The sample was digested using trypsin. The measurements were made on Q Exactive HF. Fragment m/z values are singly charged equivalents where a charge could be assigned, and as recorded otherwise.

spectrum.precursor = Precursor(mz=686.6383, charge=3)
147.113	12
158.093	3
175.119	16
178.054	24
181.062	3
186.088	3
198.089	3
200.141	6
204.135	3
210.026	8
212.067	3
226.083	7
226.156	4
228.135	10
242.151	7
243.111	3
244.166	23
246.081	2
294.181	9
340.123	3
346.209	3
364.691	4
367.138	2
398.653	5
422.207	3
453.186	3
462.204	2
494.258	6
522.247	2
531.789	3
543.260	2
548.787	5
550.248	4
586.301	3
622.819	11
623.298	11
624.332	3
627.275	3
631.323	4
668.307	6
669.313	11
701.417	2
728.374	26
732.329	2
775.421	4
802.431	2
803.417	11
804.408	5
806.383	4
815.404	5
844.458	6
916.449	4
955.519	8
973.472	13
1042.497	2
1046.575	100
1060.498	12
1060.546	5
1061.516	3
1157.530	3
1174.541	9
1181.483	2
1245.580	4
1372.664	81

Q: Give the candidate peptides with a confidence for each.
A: QNNNNNNANSGTSPHAEFK
Match confidence: confident, 99%

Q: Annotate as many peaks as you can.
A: 147.113 (y1), 226.083 (b2-NH3), 243.111 (b2), 294.181 (y2), 340.123 (b3-NH3), 364.691 (y6++), 453.186 (b4-H2O), 494.258 (y4), 522.247 (y10-NH3++), 623.298 (y12++), 631.323 (y5), 728.374 (y6), 815.404 (y7), 916.449 (y8), 973.472 (y9), 1042.497 (y10-H2O), 1060.498 (y10), 1157.530 (y11-NH3), 1174.541 (y11), 1245.580 (y12)

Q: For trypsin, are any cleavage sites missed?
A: Zero.

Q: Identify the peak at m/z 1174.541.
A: The ion observed at m/z 1174.541 is y11. It represents the last 11 residues (NSGTSPHAEFK), charge 1+.

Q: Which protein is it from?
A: GTPase-activating protein SAC7 (SAC7, P17121, Saccharomyces cerevisiae), residues 87 to 105.

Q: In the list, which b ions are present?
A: b2.